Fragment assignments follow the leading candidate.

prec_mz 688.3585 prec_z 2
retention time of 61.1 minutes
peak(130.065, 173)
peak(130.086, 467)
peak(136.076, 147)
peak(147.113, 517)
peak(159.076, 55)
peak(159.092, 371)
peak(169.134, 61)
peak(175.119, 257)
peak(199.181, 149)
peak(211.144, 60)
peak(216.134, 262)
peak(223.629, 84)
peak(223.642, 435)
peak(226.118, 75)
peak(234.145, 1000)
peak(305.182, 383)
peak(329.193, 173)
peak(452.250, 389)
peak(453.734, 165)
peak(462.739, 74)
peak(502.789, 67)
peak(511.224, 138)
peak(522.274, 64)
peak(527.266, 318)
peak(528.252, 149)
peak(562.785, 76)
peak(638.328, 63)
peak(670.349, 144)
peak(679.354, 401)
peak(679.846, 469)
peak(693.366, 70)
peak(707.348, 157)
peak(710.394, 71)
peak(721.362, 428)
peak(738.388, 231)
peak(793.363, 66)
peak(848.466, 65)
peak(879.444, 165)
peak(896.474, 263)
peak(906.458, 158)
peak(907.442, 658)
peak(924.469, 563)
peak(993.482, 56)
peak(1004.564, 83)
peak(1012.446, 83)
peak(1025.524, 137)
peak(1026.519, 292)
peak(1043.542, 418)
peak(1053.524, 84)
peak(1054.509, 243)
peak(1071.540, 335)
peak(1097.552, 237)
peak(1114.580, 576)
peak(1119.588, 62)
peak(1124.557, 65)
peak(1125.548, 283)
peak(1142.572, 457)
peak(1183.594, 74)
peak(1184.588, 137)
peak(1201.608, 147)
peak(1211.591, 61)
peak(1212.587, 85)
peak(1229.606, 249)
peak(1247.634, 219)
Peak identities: [(147.11, "y1 +K"), (234.15, "y2 +S"), (305.18, "y3 +A"), (452.25, "y4 +F"), (638.33, "y5 +W"), (848.47, "y7 +PL"), (1004.56, "y8 +R"), (502.79, "y8^2+"), (1119.59, "y9 +D"), (528.25, "b5"), (738.39, "b7 +PL"), (924.47, "b8 +W"), (462.74, "b8^2+"), (1071.54, "b9 +F"), (1142.57, "b10 +A"), (1229.61, "b11 +S"), (130.09, "y1-NH3"), (216.13, "y2-H2O"), (511.22, "b5-NH3"), (721.36, "b7-NH3"), (906.46, "b8-H2O"), (907.44, "b8-NH3"), (453.73, "b8-H2O^2+"), (1053.52, "b9-H2O"), (1054.51, "b9-NH3"), (527.27, "b9-H2O^2+"), (1124.56, "b10-H2O"), (1125.55, "b10-NH3"), (562.79, "b10-H2O^2+"), (1211.59, "b11-H2O"), (1212.59, "b11-NH3"), (710.39, "a7"), (896.47, "a8"), (1043.54, "a9"), (1114.58, "a10"), (1201.61, "a11"), (679.35, "precursor-H2O^2+"), (679.85, "precursor-NH3^2+"), (159.08, "internal AS"), (211.14, "internal PL"), (159.09, "immonium W")]
Match: QGADRPLWFASK, 99%
Mods: none; Calculated monoisotopic mass: 1374.7044 Da; Intensity explained: 76%; Backbone bonds with an ion: 8 of 11; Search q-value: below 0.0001; Protein's organism: Cajanus cajan; Order not fixed by the main ion series: Q1-A3, P6-L7

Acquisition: Biological source: Cajanus cajan. The proteins underwent trypsin digestion. Data were collected on Q Exactive HF.